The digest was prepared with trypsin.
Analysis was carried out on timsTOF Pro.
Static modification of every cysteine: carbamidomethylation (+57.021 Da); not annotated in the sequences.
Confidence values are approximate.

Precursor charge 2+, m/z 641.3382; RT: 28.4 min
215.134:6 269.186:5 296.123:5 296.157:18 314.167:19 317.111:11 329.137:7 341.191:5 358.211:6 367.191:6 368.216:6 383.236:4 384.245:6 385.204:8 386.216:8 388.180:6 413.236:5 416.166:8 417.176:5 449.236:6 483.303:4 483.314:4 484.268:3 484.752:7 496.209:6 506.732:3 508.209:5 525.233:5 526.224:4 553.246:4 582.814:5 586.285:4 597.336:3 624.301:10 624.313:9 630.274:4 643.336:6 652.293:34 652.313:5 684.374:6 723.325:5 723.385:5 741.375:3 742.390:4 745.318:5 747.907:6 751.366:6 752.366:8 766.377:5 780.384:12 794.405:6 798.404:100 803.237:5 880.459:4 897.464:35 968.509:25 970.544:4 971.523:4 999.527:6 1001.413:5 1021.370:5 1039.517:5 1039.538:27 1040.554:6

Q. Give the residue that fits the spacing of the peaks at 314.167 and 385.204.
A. A residue mass of 71.037, that of alanine (A), matches the observed gap of 71.037.

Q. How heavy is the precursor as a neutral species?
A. Multiplying (m/z − 1.00728) by 2 gives a neutral mass of 1280.662 Da.

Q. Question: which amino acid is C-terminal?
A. Lysine (K)

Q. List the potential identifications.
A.
  ELAAVGGSDVHVK [0.99]

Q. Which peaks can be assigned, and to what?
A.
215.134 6 a2
269.186 5 ?
296.123 5 ?
296.157 18 b3-H2O
314.167 19 b3
317.111 11 ?
329.137 7 ?
341.191 5 ?
358.211 6 ?
367.191 6 b4-H2O
368.216 6 ?
383.236 4 y3
384.245 6 ?
385.204 8 b4
386.216 8 ?
388.180 6 ?
413.236 5 ?
416.166 8 ?
417.176 5 ?
449.236 6 y9^2
483.303 4 ?
483.314 4 ?
484.268 3 b5
484.752 7 y10^2
496.209 6 ?
506.732 3 ?
508.209 5 ?
525.233 5 ?
526.224 4 ?
553.246 4 ?
582.814 5 ?
586.285 4 ?
597.336 3 y5
624.301 10 ?
624.313 9 ?
630.274 4 ?
643.336 6 ?
652.293 34 ?
652.313 5 ?
684.374 6 y6
723.325 5 ?
723.385 5 y7-H2O
741.375 3 y7
742.390 4 ?
745.318 5 ?
747.907 6 ?
751.366 6 ?
752.366 8 ?
766.377 5 ?
780.384 12 y8-H2O
794.405 6 ?
798.404 100 y8
803.237 5 ?
880.459 4 y9-NH3
897.464 35 y9
968.509 25 y10
970.544 4 ?
971.523 4 ?
999.527 6 ?
1001.413 5 ?
1021.370 5 ?
1039.517 5 ?
1039.538 27 y11
1040.554 6 ?

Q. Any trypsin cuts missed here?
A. No site was missed.

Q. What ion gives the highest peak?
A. What appears at m/z 798.404 is y8, namely the last 8 residues (GGSDVHVK), charge 1+.

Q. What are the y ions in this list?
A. y3, y5, y6, y7, y8, y9, y10 and y11.

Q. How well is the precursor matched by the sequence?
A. Computed m/z 641.3435, giving -8.3 ppm error.